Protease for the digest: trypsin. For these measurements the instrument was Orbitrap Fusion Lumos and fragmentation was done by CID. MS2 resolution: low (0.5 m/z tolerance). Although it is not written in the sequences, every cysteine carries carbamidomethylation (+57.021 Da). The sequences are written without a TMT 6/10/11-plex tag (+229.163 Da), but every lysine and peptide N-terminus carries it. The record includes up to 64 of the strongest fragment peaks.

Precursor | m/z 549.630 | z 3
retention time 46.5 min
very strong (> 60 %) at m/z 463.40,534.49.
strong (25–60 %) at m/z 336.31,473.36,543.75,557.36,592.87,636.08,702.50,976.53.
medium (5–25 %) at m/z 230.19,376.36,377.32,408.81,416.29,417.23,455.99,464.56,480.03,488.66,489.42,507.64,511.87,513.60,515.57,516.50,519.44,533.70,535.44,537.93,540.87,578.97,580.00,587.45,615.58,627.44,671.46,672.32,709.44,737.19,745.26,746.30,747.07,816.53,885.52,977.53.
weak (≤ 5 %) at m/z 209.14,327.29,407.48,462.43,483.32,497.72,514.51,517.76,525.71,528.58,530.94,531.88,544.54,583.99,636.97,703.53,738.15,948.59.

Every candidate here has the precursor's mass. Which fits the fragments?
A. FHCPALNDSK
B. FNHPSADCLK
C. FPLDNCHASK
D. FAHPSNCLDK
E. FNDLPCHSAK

C, sequence FPLDNCHASK.

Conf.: confident
Assignments: y4++ at 336.31; y1 at 376.36; b5++ at 408.81; y5++ at 416.29; y2 at 463.40; y2 13C at 464.56; y6++ at 473.36; b6++ at 488.66; y7++ at 530.94; y3 at 534.49; y3 13C at 535.44; precursor-H2O+++ at 543.75; b7++ at 557.36; b3 or y8++ at 587.45; b8++ at 592.87; y9++ at 636.08; y4 at 671.46; y4 13C at 672.32; b4 at 702.50; b4 13C at 703.53; b5 at 816.53; b6 at 976.53; b6 13C at 977.53